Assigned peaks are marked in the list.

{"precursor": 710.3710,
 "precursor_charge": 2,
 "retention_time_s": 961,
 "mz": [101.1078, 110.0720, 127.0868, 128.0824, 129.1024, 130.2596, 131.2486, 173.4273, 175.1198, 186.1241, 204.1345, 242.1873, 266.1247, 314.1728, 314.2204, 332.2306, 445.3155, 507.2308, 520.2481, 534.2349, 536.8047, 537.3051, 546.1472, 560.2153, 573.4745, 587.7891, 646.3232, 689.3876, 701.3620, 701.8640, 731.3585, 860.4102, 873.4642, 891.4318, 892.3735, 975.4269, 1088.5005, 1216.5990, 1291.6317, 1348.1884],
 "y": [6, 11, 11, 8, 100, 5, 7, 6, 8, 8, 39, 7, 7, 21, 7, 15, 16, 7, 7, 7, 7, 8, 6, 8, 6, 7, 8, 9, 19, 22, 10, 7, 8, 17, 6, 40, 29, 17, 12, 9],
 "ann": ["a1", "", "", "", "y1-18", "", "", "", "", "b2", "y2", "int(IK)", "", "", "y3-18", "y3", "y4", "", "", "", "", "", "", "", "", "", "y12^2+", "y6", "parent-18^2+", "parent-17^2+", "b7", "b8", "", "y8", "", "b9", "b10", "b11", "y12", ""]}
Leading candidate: KGETLSDEDIKGK - confident
PTMs: none | Intensity explained: 69% | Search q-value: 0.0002 | Taxon: Anaerostipes caccae | Neutral mass: 1418.727 Da | Residues whose order the peaks leave open: E3-L5, S6-D7, G12-K13

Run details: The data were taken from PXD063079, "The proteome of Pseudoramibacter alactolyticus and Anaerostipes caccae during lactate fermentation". Species in the dataset: Anaerostipes caccae and Pseudoramibacter alactolyticus. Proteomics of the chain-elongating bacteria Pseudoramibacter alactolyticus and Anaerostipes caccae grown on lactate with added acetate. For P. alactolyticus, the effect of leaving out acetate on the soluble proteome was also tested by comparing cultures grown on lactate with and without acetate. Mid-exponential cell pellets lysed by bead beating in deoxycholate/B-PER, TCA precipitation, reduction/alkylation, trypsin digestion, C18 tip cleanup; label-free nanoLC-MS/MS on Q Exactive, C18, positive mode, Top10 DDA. The sample: material: cells; time: mid-exponential phase. The proteins were cleaved with trypsin. The fragmentation method was HCD, and the measurements were made on Q Exactive.